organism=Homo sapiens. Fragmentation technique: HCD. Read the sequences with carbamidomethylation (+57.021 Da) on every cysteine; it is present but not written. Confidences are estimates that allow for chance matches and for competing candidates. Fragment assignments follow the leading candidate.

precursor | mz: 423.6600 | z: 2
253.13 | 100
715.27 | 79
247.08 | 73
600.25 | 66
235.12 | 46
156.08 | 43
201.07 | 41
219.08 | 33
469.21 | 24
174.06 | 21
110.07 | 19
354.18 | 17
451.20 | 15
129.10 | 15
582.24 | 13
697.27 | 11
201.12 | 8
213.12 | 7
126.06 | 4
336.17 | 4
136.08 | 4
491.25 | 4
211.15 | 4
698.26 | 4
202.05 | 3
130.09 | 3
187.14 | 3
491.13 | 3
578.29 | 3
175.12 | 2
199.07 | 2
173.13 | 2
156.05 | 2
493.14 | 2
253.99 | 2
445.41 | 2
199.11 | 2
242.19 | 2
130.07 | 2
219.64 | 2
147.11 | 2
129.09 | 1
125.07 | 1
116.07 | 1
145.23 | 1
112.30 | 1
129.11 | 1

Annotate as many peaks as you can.
156.08 -> y(1) | 253.13 -> y(2) | 354.18 -> y(3) | 469.21 -> y(4) | 600.25 -> y(5) | 715.27 -> y(6) | 247.08 -> b(2) | 493.14 -> b(4) | 235.12 -> y(2)-H2O | 336.17 -> y(3)-H2O | 451.20 -> y(4)-H2O | 582.24 -> y(5)-H2O | 697.27 -> y(6)-H2O | 219.08 -> a(2) | 199.11 -> int TP | 110.07 -> immonium H

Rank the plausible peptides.
MDMDTPH (confidence 0.99)

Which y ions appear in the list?
y1, y2, y3, y4, y5 and y6.

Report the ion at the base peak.
Ion: y(2). m/z: 253.13. Corresponds to the last 2 residues (PH), charge 1+.